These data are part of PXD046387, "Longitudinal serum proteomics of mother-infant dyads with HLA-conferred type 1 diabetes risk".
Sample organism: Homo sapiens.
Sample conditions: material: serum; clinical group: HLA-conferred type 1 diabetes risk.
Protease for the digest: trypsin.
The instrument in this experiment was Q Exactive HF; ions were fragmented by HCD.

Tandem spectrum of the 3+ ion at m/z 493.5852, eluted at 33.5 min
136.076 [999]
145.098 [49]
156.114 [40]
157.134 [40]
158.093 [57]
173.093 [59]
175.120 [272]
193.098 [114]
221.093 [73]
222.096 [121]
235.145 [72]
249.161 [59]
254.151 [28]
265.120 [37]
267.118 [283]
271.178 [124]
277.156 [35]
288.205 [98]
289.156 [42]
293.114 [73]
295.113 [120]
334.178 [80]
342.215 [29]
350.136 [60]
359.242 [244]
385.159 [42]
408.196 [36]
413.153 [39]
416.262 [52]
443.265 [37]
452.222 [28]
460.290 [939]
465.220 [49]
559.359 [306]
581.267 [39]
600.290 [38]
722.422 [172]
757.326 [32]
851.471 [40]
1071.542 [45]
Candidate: MYLGYEYVTAIR, probability 99%
Mods: none
Error: +4.2 ppm
Bond coverage: 10 of 11
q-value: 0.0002
Measured neutral mass: 1477.734 Da
Fragment annotation: 136.076 [imm(Y)], 145.098 [int TA-28], 158.093 [y1-17], 173.093 [int TA], 175.120 [y1], 193.098 [int GY-28], 221.093 [int GY], 249.161 [int YL-28], 265.120 [int YE-28], 267.118 [a2], 271.178 [y2-17], 277.156 [int YL], 288.205 [y2], 293.114 [int YE], 295.113 [b2], 334.178 [int YLG], 342.215 [y3-17], 350.136 [int GYE], 359.242 [y3], 408.196 [b3], 443.265 [y4-17], 460.290 [y4], 465.220 [b4], 559.359 [y5], 722.422 [y6], 757.326 [b6], 851.471 [y7], 1071.542 [y9]